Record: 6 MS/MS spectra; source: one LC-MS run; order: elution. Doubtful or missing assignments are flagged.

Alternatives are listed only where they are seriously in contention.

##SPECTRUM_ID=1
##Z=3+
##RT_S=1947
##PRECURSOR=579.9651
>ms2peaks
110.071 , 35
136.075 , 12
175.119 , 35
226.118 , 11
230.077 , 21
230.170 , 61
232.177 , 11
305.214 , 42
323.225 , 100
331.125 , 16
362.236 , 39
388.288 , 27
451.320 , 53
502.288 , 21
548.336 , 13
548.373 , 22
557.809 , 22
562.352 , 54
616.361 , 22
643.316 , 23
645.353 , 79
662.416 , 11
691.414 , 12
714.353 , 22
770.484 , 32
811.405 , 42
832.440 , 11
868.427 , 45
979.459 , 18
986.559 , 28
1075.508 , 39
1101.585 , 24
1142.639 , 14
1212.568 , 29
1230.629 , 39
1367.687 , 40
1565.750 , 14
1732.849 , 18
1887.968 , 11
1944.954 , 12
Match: [TMTpro]-GP[Oxidation]P[Oxidation]GPQGPAGEQGPR
Conf.: fair
Next best: nothing close
Marked peaks:
  175.119 y1
  643.316 y6
  714.353 y7
  811.405 y8
  868.427 y9
  362.236 b1
  645.353 b4
  979.459 y10-NH3
  226.118 internal-GPA
  305.214 whole tag

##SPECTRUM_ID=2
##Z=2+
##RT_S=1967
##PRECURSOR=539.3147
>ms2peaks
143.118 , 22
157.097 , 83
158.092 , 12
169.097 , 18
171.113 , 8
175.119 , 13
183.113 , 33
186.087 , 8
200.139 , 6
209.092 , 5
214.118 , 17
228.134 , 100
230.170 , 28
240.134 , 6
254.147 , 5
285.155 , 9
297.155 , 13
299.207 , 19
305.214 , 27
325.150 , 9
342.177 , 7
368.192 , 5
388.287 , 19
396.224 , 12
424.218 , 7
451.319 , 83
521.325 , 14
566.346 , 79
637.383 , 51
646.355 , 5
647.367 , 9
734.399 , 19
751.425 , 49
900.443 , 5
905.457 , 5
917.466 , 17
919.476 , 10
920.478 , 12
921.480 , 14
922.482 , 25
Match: VGAVNADK[TMTpro]
Conf.: firm
Next best: nothing close
Explained intensity: 66% | From protein: Protein disulfide-isomerase A6 (Pdia6, Q922R8) | Position in protein: 78-85 | Species: Mus musculus
Marked peaks:
  451.319 y1
  566.346 y2
  637.383 y3
  751.425 y4
  157.097 b2
  228.134 b3
  734.399 y4-NH3
  424.218 b5-NH3
  200.139 a3
  143.118 internal-AV-CO
  158.092 internal-NA-CO
  171.113 internal-AV
  186.087 internal-NA
  214.118 internal-VN
  285.155 internal-AVN
  342.177 internal-GAVN
  305.214 whole tag

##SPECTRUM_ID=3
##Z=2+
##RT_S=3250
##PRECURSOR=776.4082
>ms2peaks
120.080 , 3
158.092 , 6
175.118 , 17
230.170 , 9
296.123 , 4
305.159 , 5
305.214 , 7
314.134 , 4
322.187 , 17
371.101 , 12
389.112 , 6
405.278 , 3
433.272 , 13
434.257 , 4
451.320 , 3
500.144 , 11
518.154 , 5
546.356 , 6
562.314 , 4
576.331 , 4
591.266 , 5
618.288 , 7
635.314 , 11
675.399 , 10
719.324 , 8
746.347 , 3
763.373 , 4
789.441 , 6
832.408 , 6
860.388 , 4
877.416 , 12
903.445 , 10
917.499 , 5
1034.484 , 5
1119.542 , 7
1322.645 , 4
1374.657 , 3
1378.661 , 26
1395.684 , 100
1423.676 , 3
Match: [TMTpro]-QLENQPSEFR
Conf.: firm
Next best: nothing close
Explained intensity: 40%
Marked peaks:
  175.118 y1
  322.187 y2
  635.314 y5
  763.373 y6
  877.416 y7
  1119.542 y9
  433.272 b1
  546.356 b2
  675.399 b3
  789.441 b4
  917.499 b5
  158.092 y1-NH3
  305.159 y2-NH3
  618.288 y5-NH3
  746.347 y6-NH3
  860.388 y7-NH3
  405.278 a1
  296.123 internal-PSE-H2O
  314.134 internal-PSE
  120.080 imm F
  305.214 whole tag

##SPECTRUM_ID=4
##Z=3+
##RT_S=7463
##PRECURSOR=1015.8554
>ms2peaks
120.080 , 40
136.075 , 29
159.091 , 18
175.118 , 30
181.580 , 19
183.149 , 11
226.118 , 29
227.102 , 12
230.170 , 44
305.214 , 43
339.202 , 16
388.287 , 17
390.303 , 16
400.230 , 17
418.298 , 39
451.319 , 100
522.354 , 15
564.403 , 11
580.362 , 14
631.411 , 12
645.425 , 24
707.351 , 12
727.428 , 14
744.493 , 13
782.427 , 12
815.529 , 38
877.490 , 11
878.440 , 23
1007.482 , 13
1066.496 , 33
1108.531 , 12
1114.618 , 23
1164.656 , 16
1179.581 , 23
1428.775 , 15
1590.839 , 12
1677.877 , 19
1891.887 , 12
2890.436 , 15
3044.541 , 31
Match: unknown

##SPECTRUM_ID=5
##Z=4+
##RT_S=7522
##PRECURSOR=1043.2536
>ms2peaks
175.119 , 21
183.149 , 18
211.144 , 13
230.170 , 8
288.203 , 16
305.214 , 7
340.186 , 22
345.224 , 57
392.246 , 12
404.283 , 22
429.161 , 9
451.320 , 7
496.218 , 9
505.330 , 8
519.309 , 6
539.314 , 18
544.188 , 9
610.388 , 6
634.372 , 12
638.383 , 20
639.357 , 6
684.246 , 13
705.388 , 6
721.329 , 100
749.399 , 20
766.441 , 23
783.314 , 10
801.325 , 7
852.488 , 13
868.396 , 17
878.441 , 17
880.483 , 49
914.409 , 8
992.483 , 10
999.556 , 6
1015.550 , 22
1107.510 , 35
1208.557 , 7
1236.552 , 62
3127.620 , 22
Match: [TMTpro]-VTEDENDEPIEIPSEDDGTVLLSTVTAQFPGAC[Trioxidation]GLR
Conf.: tentative
Next best: nothing close
Marked peaks:
  175.119 y1
  288.203 y2
  345.224 y3
  496.218 y4
  721.329 y7
  868.396 y8
  404.283 b1
  505.330 b2
  634.372 b3
  749.399 b4
  878.441 b5
  992.483 b6
  1107.510 b7
  1236.552 b8
  1208.557 a8
  183.149 internal-PI-CO
  211.144 internal-PI
  340.186 internal-EPI
  429.161 internal-PSED
  544.188 internal-PSEDD
  305.214 whole tag

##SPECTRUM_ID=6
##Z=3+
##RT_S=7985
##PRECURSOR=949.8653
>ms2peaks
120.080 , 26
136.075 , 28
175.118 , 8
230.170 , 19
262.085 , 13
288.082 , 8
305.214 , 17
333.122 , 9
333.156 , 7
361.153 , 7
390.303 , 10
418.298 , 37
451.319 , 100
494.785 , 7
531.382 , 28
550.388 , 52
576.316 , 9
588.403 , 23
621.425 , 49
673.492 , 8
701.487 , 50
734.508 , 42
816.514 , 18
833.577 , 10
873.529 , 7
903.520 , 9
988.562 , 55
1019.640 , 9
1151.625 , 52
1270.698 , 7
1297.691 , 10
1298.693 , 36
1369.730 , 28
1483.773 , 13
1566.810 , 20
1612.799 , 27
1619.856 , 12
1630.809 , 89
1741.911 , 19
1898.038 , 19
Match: [TMTpro]-IIGIN[Deamidated]GDYFANM[Oxidation]VVDAVLAVK[TMTpro]
Conf.: firm
Next best: nothing close
Explained intensity: 89% | From protein: T-complex protein 1 subunit alpha (Tcp1, P11983) | Position in protein: 160-180 | Species: Mus musculus
Marked peaks:
  451.319 y1
  550.388 y2
  621.425 y3
  734.508 y4
  833.577 y5
  1019.640 y7
  418.298 b1
  531.382 b2
  588.403 b3
  701.487 b4
  816.514 b5
  873.529 b6
  988.562 b7
  1151.625 b8
  1298.693 b9
  1369.730 b10
  1483.773 b11
  1630.809 b12
  1566.810 b12-CH4SO
  1612.799 b12-H2O
  390.303 a1
  673.492 a4
  1270.698 a9
  262.085 internal-NM[Oxidation]
  288.082 internal-N[Deamidated]GD
  333.122 internal-ANM[Oxidation]
  333.156 internal-FAN
  361.153 internal-NM[Oxidation]V
  120.080 imm F
  136.075 imm Y
  305.214 whole tag

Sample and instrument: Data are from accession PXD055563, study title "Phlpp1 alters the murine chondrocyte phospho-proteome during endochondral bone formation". This one is from Mus musculus. Sample conditions: material: chondrocytes; extract: total protein (unenriched); fraction: 04. The proteins had been digested by trypsin. What were the spectra measured on? Orbitrap Fusion Lumos.